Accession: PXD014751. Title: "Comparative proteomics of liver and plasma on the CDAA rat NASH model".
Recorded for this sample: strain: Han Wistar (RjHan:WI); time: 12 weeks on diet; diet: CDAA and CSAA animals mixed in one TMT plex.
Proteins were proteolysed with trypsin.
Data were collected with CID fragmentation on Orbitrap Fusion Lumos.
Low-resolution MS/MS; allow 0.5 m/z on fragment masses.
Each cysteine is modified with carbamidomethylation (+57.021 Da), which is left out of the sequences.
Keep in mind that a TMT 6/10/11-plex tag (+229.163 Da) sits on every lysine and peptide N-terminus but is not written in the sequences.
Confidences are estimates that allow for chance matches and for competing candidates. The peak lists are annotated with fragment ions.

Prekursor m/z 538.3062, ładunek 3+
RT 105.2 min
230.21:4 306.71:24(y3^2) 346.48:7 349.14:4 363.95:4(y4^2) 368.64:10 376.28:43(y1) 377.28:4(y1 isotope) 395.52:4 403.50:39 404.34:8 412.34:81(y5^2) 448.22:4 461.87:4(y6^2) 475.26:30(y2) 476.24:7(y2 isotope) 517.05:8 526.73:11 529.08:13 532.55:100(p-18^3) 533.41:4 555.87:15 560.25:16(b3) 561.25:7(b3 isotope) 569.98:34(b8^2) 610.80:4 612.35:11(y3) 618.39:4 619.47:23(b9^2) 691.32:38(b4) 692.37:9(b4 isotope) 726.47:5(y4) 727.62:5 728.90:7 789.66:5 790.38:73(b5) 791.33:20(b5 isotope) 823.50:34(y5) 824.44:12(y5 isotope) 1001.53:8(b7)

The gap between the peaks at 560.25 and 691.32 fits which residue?
The gap equals 131.07 and corresponds to methionine (M), which has a residue mass of 131.04.

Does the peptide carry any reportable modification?
None to report.

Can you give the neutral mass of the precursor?
The neutral mass is 1611.897 Da, from (m/z − 1.00728) × 3.

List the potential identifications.
MAQMVPNHVK
Match probability: 0.99

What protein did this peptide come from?
Epoxide hydrolase 1 (Ephx1, P07687), residues 235 to 244.

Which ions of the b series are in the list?
b3, b4, b5, b7, b8 and b9.

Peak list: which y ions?
y1, y2, y3, y4, y5 and y6.

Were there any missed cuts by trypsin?
No missed cleavages.